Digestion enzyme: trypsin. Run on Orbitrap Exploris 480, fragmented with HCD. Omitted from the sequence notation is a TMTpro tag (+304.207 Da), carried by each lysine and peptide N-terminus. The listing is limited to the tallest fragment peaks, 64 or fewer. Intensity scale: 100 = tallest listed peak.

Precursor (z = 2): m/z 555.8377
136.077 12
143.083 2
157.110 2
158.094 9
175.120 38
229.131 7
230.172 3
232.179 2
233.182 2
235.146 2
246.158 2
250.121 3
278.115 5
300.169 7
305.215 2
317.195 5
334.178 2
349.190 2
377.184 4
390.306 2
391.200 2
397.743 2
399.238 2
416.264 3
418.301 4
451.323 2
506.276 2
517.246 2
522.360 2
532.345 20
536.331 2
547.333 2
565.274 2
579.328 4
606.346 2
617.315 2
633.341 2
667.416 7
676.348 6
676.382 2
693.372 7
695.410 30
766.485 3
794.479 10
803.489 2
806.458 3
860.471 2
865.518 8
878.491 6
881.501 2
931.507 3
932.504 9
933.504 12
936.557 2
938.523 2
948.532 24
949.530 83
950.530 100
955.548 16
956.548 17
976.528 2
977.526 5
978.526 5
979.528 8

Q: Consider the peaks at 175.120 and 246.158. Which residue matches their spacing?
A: The interval measures 71.038 and matches alanine (A), residue mass 71.037.

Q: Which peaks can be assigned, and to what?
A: 175.120 y1; 695.410 b3; 532.345 b2; 136.077 imm Y; 794.479 b4; 158.094 y1-NH3; 865.518 b5; 300.169 y3-NH3; 693.372 y6; 229.131 y2-NH3; 667.416 a3; 676.348 y6-NH3; 317.195 y3; 579.328 y5; 418.301 b1; 377.184 NYV internal; 766.485 a4; 416.264 y4; 936.557 b6; 246.158 y2; 390.306 a1; 399.238 y4-NH3; 334.178 YVA internal; 157.110 y1-H2O; 305.215 cleaved tag

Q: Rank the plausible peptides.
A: LNYVAAR
Est. probability: 0.99

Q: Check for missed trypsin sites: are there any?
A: Missed sites: 0.

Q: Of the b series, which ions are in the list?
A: b1, b2, b3, b4, b5 and b6.

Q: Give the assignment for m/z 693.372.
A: mz=693.372; ion=y6; description=the last 6 residues (NYVAAR), charge 1+